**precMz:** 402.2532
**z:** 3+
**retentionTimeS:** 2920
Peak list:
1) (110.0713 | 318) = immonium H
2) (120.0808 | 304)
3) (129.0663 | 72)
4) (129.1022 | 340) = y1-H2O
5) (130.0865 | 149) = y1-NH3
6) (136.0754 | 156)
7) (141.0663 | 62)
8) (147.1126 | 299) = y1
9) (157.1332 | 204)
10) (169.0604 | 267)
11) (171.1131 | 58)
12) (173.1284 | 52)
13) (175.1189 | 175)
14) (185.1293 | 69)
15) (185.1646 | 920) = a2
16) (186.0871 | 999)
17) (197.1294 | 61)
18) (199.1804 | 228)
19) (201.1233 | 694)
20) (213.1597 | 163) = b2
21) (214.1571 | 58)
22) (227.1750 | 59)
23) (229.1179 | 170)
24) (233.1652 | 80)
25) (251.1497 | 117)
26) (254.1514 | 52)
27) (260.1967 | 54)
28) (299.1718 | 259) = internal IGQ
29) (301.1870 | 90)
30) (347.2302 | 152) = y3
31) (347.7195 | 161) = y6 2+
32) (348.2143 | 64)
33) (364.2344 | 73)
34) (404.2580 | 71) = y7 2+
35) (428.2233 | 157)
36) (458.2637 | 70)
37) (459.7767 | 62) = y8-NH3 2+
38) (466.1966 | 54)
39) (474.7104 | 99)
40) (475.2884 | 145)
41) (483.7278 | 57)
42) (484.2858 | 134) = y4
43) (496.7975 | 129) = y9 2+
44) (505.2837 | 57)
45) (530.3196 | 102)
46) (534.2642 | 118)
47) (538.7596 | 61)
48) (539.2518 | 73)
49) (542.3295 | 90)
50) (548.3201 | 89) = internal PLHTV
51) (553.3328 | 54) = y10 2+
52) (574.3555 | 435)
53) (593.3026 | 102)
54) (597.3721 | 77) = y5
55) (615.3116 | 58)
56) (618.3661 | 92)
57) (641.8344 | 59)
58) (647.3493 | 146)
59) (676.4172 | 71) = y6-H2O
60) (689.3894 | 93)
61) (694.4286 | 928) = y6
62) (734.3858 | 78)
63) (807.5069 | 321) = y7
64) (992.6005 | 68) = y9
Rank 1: VIGQLPLHTVK (prob. 99%)
PTMs: none
Theoretical neutral mass: 1203.7339 Da
Error: +3.2 ppm

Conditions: Origin (species): Rattus norvegicus. Experimental condition: strain: BXH6 recombinant inbred; material: liver; genotype: wild type. Digestion protease: trypsin. Recorded with HCD fragmentation (instrument: Orbitrap Exploris 480).